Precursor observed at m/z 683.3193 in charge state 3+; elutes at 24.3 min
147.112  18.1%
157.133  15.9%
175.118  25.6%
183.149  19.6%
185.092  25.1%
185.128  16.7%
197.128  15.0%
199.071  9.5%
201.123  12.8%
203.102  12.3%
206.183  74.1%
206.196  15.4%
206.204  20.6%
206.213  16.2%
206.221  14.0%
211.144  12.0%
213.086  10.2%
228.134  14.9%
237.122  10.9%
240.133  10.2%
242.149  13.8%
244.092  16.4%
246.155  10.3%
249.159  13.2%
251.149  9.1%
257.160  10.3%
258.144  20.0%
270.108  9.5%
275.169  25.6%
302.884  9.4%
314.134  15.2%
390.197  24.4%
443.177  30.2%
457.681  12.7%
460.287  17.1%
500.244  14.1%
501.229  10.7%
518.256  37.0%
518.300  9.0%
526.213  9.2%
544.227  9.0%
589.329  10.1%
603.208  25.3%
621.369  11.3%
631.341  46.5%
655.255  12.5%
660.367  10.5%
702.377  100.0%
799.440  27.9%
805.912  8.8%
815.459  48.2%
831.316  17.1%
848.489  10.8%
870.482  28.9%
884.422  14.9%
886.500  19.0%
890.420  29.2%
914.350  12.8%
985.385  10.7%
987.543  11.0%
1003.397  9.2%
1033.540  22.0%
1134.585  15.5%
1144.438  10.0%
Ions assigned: y1 = 147.112; y2 = 275.169; y3 = 390.197; y4 = 518.256; y5 = 631.341; y6 = 702.377; y7 = 815.459; y8 = 886.500; y9 = 987.543; b5 = 544.227; y2-H2O = 257.160; y2-NH3 = 258.144; y4-H2O = 500.244; y4-NH3 = 501.229; b2-H2O = 213.086; b5-H2O = 526.213; b6-H2O = 655.255; b10-H2O = 1144.438; a2 = 203.102; int PSE = 314.134; int PSEE = 443.177; int PSEEC[Carbamidomethyl] = 603.208
Peptide matches:
1. ETPSEEC[Carbamidomethyl]LDTALALQDQK [very strong, 99%]
Elemental formula: C84H138N22O35S; Mass error: -2.7 ppm; Explained intensity: 43%; Backbone bonds with an ion: 10 of 17; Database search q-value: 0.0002; From protein: F-box only protein 40 (Fbxo40, P62932); Location: 118-135; Organism: Mus musculus

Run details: Sample organism: Mus musculus. Heart lysates in RIPA buffer immunoprecipitated with anti-DBT, anti-MCCA or IgG on protein G beads; tryptic peptides analysed label-free by nanoLC C18 on Q Exactive HF, positive ESI, data-dependent acquisition. Recorded for this sample: genotype: wild type; treatment: anti-MCCA antibody pull-down. The digest was prepared with trypsin. Method used for fragmentation: HCD.